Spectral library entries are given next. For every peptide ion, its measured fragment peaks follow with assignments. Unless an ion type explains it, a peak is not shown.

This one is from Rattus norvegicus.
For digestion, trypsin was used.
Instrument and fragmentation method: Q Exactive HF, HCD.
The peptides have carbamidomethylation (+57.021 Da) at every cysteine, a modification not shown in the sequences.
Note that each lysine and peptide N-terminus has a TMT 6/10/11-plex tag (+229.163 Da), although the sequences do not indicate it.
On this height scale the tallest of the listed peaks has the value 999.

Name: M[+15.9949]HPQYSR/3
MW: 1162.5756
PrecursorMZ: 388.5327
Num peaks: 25
101.072 27 imm. Q
110.072 313 imm. H
112.087 75 imm. R-NH3
136.076 43 imm. Y
158.092 73 y1-NH3
175.119 237 y1
198.124 134 int PQ-CO
226.118 328 int PQ
230.170 211 cleaved tag
245.126 55 y2-NH3
262.151 108 y2
317.154 312 y5-NH3^2
325.667 999 y5^2
367.199 257 prec-CH4SO^3
377.207 333 b1
394.197 46 y6^2
408.186 37 y3-NH3
425.215 810 y3
450.267 914 b2-CH4SO
486.273 178 a2
514.265 308 b2
535.264 52 y4-H2O
536.249 253 y4-NH3
553.274 870 y4
650.330 441 y5
Conf.: 0.99